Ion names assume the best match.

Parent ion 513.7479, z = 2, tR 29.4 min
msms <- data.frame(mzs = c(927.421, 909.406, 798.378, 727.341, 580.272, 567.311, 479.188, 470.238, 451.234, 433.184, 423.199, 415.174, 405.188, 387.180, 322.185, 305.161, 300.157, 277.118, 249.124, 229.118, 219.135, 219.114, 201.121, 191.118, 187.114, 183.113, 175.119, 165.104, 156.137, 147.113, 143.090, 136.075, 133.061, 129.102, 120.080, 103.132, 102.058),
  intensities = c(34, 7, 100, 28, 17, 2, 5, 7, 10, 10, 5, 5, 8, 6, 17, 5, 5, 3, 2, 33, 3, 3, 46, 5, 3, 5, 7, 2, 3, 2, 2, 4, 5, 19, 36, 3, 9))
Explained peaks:
| m/z | ion |
|---|---|
| 175.119 | y1 +R |
| 322.185 | y2 +F |
| 451.234 | y3 +E |
| 580.272 | y4 +E |
| 727.341 | y5 +F |
| 798.378 | y6 +A |
| 927.421 | y7 +E |
| 229.118 | b2 +VE |
| 300.157 | b3 +A |
| 305.161 | y2-NH3 |
| 909.406 | y7-H2O |
| 201.121 | a2 |
| 191.118 | internal AF-CO |
| 219.114 | internal AF |
| 249.124 | internal FE-CO |
| 277.118 | internal FE |
| 120.080 | imm(F) |
Assignment: VEAFEEFR [confident]
Molecular formula: C47H67N11O15
Precursor error: -0.5 ppm
Share of listed intensity explained: 76%
Bonds covered: 7 of 7
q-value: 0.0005
Stretches of unproven order: none

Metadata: Digestion protease: trypsin.